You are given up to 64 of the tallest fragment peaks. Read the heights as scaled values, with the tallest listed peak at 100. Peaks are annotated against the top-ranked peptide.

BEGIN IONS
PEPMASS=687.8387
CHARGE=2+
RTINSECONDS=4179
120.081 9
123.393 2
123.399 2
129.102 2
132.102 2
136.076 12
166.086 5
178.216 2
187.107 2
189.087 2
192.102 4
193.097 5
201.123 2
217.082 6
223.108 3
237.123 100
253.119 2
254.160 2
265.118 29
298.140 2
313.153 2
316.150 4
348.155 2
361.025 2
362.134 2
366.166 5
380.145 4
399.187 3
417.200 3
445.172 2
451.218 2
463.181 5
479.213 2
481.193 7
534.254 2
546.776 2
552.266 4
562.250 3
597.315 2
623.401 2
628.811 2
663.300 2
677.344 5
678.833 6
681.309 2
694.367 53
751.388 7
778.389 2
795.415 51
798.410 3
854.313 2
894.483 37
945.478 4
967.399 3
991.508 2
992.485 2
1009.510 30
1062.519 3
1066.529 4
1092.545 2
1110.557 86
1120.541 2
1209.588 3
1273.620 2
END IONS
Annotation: 166.086 -> y1 +F | 313.153 -> y2 +F | 597.315 -> y4 +RQ | 694.367 -> y5 +P | 795.415 -> y6 +T | 894.483 -> y7 +V | 1009.510 -> y8 +D | 1110.557 -> y9 +T | 1273.620 -> y10 +Y | 265.118 -> b2 +TY | 366.166 -> b3 +T | 481.193 -> b4 +D | 681.309 -> b6 +VT | 1062.519 -> b9 +PRQ | 1209.588 -> b10 +F | 677.344 -> y5-NH3 | 778.389 -> y6-NH3 | 991.508 -> y8-H2O | 992.485 -> y8-NH3 | 1092.545 -> y9-H2O | 546.776 -> y9-H2O(2+) | 348.155 -> b3-H2O | 463.181 -> b4-H2O | 562.250 -> b5-H2O | 663.300 -> b6-H2O | 237.123 -> a2 | 678.833 -> precursor-H2O(2+) | 189.087 -> internal-TD-CO | 201.123 -> internal-VT | 217.082 -> internal-TD | 254.160 -> internal-PR | 298.140 -> internal-TDV-H2O | 316.150 -> internal-TDV | 362.134 -> internal-YTD-H2O | 380.145 -> internal-YTD | 417.200 -> internal-TDVT | 479.213 -> internal-YTDV | 120.081 -> imm F | 136.076 -> imm Y
Sequences that fit:
#1 TYTDVTPRQFF - 99%
Theoretical neutral mass: 1373.6616 Da
Precursor mass error: +0.9 ppm
Explained intensity: 88%
Backbone bonds with an ion: 9 of 10
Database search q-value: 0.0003

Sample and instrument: This one is from Homo sapiens. Experimental condition: extract: HLA-I bound peptides (immunoprecipitation). The peptides were analyzed without enzymatic digestion. Which instrument and fragmentation? Orbitrap Fusion Lumos and HCD.